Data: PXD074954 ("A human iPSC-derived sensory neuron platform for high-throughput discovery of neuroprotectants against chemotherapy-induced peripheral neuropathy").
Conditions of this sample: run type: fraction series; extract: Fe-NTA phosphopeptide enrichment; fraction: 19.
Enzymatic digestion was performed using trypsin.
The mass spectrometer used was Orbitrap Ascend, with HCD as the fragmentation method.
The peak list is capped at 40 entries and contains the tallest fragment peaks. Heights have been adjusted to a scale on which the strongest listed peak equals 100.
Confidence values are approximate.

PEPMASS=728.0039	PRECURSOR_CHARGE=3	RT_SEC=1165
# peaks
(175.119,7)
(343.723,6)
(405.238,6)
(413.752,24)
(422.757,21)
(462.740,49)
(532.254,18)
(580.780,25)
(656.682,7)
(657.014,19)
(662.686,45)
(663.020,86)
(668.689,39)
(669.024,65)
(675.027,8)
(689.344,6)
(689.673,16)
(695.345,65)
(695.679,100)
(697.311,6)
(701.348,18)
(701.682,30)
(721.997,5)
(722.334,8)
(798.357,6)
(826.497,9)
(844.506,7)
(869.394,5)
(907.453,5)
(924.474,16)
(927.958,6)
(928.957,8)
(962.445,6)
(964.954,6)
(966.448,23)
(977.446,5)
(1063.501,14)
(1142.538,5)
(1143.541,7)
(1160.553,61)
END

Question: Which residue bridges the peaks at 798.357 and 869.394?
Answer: The gap is 71.037, which matches alanine (A), residue mass 71.037.

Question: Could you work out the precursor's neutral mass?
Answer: From (m/z − 1.00728) × 3 we get 2180.990 Da.

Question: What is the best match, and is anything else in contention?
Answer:
* [+304.2071]-RRS[+79.9663]AS[+79.9663]PPPATSSSSSSR: near certain

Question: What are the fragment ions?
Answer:
* 175.12 = y1
* 343.72 = b3-H3PO4 2+
* 462.74 = b5-H3PO4 2+
* 532.25 = y11 2+
* 580.78 = y12 2+
* 695.35 = parent-H3PO4 3+
* 695.68 = parent-H3PO4 3+ iso1
* 697.31 = y7
* 722.00 = parent-H2O 3+
* 722.33 = parent-NH3 3+
* 798.36 = y8
* 869.39 = y9
* 924.47 = b5-H3PO4
* 966.45 = y10
* 1063.50 = y11
* 1142.54 = y12-H2O
* 1160.55 = y12

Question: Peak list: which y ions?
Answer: y1, y7, y8, y9, y10, y11 and y12.

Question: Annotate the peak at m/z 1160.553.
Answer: At m/z 1160.553 the ion is y12, which denotes the last 12 residues (PPPATSSSSSSR), charge 1+.